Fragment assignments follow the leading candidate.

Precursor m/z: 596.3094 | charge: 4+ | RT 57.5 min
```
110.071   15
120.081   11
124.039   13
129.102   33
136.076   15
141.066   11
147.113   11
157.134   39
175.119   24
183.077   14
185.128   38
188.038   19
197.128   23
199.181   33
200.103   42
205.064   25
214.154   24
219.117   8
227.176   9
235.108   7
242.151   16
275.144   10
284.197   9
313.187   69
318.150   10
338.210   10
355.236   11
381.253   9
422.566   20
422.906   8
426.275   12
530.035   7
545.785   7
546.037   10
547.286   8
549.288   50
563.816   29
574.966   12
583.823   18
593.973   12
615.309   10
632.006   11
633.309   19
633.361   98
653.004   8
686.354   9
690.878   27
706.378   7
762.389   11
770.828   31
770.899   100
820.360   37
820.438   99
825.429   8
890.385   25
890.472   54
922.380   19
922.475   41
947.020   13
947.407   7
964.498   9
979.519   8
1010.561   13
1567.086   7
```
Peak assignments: 110.071 is Imm-H, 136.076 is Imm-Y, 157.134 is a2+, 175.119 is y1+, 185.128 is b2+, 275.144 is y4++, 284.197 is internal-LLG, 313.187 is b3+, 318.150 is internal-LGM[Oxidation], 355.236 is internal-QLL, 422.566 is y10+++, 426.275 is b4+, 547.286 is y13+++, 549.288 is y4+, 583.823 is y9++
Candidates, best first:
* LAQLLGM[Oxidation]VC[Carbamidomethyl]DVRPQVHPNYR, probability 90%
Mods: oxidation on M7 and carbamidomethylation on C9; Backbone bonds with an ion: 8 of 19; Protein match: V-type proton ATPase subunit G 2 (ATP6V1G2, O95670)

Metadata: Organism of origin: Homo sapiens. Experimental condition: clinical group: histologically normal; time: adult; material: frontal cortex; extract: basic reversed-phase peptide fractionation; method: basic reversed-phase fractionation, LTQ Orbitrap Elite; fraction: 19. Fragment ions were generated by HCD.